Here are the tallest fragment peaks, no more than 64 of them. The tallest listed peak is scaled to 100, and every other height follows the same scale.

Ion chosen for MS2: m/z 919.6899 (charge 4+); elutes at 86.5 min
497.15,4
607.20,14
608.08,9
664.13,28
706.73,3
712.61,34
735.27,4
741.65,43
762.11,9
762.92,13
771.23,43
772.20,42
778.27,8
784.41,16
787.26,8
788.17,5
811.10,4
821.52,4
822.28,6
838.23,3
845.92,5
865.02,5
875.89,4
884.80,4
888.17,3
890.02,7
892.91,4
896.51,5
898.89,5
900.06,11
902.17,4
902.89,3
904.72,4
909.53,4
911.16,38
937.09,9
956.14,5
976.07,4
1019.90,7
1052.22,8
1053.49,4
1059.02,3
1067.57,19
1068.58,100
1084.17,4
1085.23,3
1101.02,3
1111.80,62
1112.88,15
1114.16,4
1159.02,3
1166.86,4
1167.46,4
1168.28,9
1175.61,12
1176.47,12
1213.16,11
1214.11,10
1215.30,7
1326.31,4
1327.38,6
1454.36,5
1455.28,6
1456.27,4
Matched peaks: y17^2+ at 1111.80 | y17^3+ at 741.65 | y16^3+ at 712.61 | b9^2+ at 664.13 | y18^3+ at 784.41 | b8^2+ at 607.20 | y18^2+ at 1175.61 | y18-H2O^3+ at 778.27 | y14^2+ at 976.07 | b18^2+ at 1159.02
Top candidate: [TMT6plex]-AMEDTC[Carbamidomethyl]FEIQSPSC[Carbamidomethyl]TDSQSQILEYIHK[TMT6plex] [90%]
Elemental formula: C151[13C]8H249N37[15N]2O54S3
Calculated mass: 3674.7308 Da
Precursor mass error: -0.1 ppm
Bonds covered: 6 of 26
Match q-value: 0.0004
Protein: Rho guanine nucleotide exchange factor 12 (Arhgef12, Q8R4H2)
Residues: 1482-1508
Taxon: Mus musculus
Stretches of unproven order: A1-E8, P12-S13, C14-Q18, S19-K27

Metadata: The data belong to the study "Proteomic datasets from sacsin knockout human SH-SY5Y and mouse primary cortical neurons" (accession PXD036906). Taxon: Mus musculus. The protease used was trypsin. These are CID spectra. Fragments were measured at unit resolution, so match them within 0.5 m/z.